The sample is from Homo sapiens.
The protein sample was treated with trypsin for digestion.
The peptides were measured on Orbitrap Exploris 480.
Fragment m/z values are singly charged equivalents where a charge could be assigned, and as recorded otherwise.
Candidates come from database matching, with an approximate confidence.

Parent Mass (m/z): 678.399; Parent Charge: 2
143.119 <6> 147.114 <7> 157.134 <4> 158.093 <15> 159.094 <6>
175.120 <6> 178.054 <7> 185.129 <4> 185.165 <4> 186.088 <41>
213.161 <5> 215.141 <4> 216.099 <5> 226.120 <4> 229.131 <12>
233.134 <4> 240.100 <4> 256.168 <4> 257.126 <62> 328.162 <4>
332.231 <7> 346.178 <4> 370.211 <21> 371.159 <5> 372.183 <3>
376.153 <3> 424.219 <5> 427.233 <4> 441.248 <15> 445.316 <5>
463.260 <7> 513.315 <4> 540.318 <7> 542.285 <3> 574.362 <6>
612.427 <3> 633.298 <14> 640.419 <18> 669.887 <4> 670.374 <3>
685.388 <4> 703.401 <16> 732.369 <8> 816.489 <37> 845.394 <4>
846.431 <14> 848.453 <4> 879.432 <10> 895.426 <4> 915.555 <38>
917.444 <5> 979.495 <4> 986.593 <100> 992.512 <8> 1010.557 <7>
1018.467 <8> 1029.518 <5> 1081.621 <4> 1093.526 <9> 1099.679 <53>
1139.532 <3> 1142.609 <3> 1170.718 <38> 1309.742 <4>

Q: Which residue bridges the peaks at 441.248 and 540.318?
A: Spacing 99.070 -> valine (V), residue mass 99.068.

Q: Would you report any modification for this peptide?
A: Yes, it is modified: carbamidomethylation on K11.

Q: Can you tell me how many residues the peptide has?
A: Residue count: 12.

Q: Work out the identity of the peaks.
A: 147.114 (y1 +K), 332.231 (y2 +K[+57.0215]), 445.316 (y3 +L), 574.362 (y4 +E), 703.401 (y5 +E), 816.489 (y6 +L), 915.555 (y7 +V), 986.593 (y8 +A), 1099.679 (y9 +I), 1170.718 (y10 +A), 186.088 (b2 +NA), 257.126 (b3 +A), 370.211 (b4 +I), 441.248 (b5 +A), 540.318 (b6 +V), 685.388 (y5-H2O), 240.100 (b3-NH3), 424.219 (b5-NH3), 158.093 (a2), 229.131 (a3), 669.887 (parent-NH3(2+)), 157.134 (internal-AI-CO), 185.129 (internal-AI), 185.165 (internal-VL-CO), 213.161 (internal-VL), 256.168 (internal-AAI)

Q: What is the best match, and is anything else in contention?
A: NAAIAVLEELK[+57.0215]K
Conf.: 90%
Alternative assignments: -

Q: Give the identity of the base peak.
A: The ion y8 accounts for m/z 986.593: the last 8 residues (AVLEELKK), charge 1+.

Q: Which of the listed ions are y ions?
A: y1, y2, y3, y4, y5, y6, y7, y8, y9 and y10.

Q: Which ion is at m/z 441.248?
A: What appears at m/z 441.248 is b5, namely the first 5 residues (NAAIA), charge 1+.

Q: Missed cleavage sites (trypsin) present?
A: No missed cleavages.